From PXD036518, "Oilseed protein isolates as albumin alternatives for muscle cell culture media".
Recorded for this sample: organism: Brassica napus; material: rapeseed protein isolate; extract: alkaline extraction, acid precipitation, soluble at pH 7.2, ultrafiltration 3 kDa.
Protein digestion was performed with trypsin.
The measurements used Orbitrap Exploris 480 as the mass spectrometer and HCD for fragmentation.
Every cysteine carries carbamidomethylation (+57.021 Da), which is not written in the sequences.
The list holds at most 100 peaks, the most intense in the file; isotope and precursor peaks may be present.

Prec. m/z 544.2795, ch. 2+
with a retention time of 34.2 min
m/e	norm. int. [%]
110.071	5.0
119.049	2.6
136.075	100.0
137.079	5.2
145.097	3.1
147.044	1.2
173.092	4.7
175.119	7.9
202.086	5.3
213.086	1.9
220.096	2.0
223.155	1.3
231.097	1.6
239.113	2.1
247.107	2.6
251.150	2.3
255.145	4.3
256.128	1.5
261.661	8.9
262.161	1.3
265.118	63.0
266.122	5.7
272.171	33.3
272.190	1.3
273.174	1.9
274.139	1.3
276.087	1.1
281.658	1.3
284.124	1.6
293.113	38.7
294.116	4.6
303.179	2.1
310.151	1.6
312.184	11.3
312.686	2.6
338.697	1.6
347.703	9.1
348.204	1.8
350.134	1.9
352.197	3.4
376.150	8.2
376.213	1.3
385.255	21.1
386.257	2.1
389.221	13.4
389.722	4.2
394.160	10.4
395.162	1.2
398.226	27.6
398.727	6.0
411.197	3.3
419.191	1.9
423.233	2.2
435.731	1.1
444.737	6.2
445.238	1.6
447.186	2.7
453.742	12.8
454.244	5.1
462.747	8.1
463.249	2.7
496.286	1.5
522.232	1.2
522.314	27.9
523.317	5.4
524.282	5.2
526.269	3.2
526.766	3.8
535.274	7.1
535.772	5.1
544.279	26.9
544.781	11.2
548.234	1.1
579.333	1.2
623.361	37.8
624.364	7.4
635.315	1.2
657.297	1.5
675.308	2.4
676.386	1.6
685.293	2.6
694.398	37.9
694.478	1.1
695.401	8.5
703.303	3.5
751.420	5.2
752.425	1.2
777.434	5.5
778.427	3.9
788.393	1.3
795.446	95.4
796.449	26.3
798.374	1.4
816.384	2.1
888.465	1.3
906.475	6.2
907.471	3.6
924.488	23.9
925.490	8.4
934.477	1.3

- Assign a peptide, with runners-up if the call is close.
  YETATHLPR
Chance of being right: 99%

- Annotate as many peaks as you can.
  immonium H (110.07); immonium Y (136.08); immonium Y M+1 (137.08); int. TA-28 (145.10); int. TA (173.09); y1 (175.12); int. ET-18 (213.09); int. HL-28 (223.16); int. ET (231.10); int. TH (239.11); int. HL (251.15); y2-17 (255.15); int. TAT-18 (256.13); y4^2 (261.66); y4^2 M+1 (262.16); a2 (265.12); a2 M+1 (266.12); y2 (272.17); y2 M+1 (273.17); int. TAT (274.14); b2 (293.11); b2 M+1 (294.12); y5-18^2 (303.18); int. ATH (310.15); y5^2 (312.18); y5^2 M+1 (312.69); y6-18^2 (338.70); y6^2 (347.70); int. HLP (348.20); int. THL (352.20); b3-18 (376.15); y3 (385.26); y3 M+1 (386.26); y7-18^2 (389.22); y7-18^2 M+1 (389.72); b3 (394.16); b3 M+1 (395.16); y7^2 (398.23); y7^2 M+1 (398.73); int. TATH (411.20); int. ATHL (423.23); b4-18 (447.19); y8-18^2 (453.74); y8-18^2 M+1 (454.24); y8^2 (462.75); y8^2 M+1 (463.25); y4 (522.31); y4 M+1 (523.32); precursor-18^2 (535.27); precursor-18^2 M+1 (535.77); precursor^2 (544.28); precursor^2 M+1 (544.78); b5-18 (548.23); y5 (623.36); y5 M+1 (624.36); a6 (675.31); y6-18 (676.39); b6-18 (685.29); y6 (694.40); y6 M+1 (695.40); b6 (703.30); y7-18 (777.43); y7-17 (778.43); a7 (788.39); y7 (795.45); y7 M+1 (796.45); b7-18 (798.37); b7 (816.38); y8-18 (906.48); y8-18 M+1 (907.47); y8 (924.49); y8 M+1 (925.49)

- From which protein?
  Bifunctional inhibitor/plant lipid transfer protein/seed storage helical domain-containing protein (HID58_001665, A0ABQ8EK46, Brassica napus), residues 153 to 161 (shared; other genes: 1).

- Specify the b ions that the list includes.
  b2, b3, b6 and b7.